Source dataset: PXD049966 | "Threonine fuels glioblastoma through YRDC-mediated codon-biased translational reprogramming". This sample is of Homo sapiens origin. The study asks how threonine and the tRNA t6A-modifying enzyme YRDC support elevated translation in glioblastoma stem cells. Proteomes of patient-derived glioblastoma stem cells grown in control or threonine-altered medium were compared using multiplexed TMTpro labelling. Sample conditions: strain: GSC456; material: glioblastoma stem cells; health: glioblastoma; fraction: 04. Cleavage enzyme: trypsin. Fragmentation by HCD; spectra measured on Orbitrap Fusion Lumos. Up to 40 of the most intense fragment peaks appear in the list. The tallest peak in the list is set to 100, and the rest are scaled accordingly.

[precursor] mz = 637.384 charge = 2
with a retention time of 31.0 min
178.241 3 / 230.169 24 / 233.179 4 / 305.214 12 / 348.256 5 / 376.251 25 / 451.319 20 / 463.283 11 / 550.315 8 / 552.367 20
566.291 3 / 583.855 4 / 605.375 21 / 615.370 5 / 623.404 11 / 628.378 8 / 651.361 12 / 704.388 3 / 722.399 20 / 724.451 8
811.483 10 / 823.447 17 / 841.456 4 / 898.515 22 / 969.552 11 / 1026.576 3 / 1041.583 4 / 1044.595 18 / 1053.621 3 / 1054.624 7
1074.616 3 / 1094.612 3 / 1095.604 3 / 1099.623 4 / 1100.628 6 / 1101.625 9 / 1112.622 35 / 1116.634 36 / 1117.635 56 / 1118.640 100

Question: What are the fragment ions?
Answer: 305.21 = whole tag; 348.26 = a1; 376.25 = b1; 451.32 = y1; 463.28 = b2; 550.32 = b3; 552.37 = y2; 623.40 = y3; 628.38 = p-H2O++; 651.36 = b4; 704.39 = b5-H2O; 722.40 = b5; 724.45 = y4; 811.48 = y5; 823.45 = b6; 898.52 = y6

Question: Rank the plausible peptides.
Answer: [TMTpro]-ASSTATK[TMTpro]
Certainty: very strong, 99%
Next best: -

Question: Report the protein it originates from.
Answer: Isoform 2 of U4/U6 small nuclear ribonucleoprotein Prp4 (PRPF4, O43172-2), residues 6 to 12.

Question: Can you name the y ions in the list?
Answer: y1, y2, y3, y4, y5 and y6.